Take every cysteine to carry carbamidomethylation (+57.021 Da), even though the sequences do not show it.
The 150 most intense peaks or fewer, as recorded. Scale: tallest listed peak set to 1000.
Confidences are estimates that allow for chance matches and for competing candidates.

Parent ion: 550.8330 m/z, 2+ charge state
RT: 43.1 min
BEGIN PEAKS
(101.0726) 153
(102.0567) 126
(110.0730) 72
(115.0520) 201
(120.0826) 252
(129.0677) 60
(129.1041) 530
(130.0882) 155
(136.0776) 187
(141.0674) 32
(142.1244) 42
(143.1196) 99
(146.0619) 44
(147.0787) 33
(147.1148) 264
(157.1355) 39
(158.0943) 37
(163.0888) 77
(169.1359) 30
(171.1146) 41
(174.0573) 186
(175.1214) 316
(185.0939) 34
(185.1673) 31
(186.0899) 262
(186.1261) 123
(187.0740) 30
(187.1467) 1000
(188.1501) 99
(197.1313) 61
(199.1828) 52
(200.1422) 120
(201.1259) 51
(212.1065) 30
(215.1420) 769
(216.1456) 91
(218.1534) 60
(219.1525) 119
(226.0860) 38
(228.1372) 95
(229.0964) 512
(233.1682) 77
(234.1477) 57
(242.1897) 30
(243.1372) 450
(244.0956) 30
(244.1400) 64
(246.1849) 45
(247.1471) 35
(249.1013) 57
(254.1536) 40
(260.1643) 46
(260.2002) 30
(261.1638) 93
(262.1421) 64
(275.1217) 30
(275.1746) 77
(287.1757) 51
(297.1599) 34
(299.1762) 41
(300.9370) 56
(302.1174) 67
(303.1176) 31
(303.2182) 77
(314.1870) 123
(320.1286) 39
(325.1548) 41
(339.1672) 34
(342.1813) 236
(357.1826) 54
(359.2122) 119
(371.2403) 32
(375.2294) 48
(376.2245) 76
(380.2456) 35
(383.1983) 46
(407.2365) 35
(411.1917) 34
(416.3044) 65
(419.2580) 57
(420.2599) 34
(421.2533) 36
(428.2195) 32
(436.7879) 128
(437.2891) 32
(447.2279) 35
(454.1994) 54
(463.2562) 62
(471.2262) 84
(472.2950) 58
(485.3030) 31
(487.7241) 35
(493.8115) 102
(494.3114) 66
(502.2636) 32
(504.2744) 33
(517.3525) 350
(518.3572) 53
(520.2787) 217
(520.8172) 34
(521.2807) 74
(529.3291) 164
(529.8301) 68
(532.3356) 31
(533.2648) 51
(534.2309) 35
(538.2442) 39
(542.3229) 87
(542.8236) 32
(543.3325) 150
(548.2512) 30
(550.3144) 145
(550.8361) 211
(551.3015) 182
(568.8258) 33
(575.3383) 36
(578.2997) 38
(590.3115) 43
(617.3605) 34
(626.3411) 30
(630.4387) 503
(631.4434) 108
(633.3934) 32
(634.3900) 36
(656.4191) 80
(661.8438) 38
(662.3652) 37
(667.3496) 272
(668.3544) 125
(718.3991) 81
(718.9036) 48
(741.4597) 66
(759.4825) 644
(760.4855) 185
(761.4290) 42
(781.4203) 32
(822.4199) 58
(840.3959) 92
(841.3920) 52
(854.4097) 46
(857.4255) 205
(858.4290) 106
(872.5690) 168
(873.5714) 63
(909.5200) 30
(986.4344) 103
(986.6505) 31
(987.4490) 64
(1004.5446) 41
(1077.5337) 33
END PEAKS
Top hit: (carb)-ANLEITLKR [good, 85%]
Modified residues: carbamylation on the N-terminus
Molecular formula: C47H85N15O15
Calculated monoisotopic mass: 1099.6350 Da
Share of listed intensity explained: 33%
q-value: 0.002
Precursor neutral mass: 1099.651 Da
Peak labels: 175.1214 [y1], 303.2182 [y2], 416.3044 [y3], 517.3525 [y4], 630.4387 [y5], 759.4825 [y6], 380.2456 [y6++], 872.5690 [y7], 436.7879 [y7++], 493.8115 [y8++], 115.0520 [b1], 229.0964 [b2], 342.1813 [b3], 471.2262 [b4], 158.0943 [y1-NH3], 371.2403 [y6-H2O++], 325.1548 [b3-NH3], 454.1994 [b4-NH3], 667.3496 [b6-H2O], 781.4203 [b7-NH3], 909.5200 [b8-NH3], 314.1870 [a3], 542.3229 [prec-NH3++], 550.8361 [prec++], 357.1826 [int. NLE], 102.0567 [immonium E], 437.2891 [y7++ M+1], 494.3114 [y8++ M+1], 518.3572 [y4 M+1], 542.8236 [prec-NH3++ M+1], 631.4434 [y5 M+1], 668.3544 [b6-H2O M+1], 760.4855 [y6 M+1], 873.5714 [y7 M+1]

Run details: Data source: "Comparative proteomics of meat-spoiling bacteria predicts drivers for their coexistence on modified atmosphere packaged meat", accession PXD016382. Experimental condition: material: bacterial cells; medium: meat simulation medium; time: exponential growth phase. Proteins were subjected to digestion with trypsin. Acquisition: HCD on Q Exactive HF-X.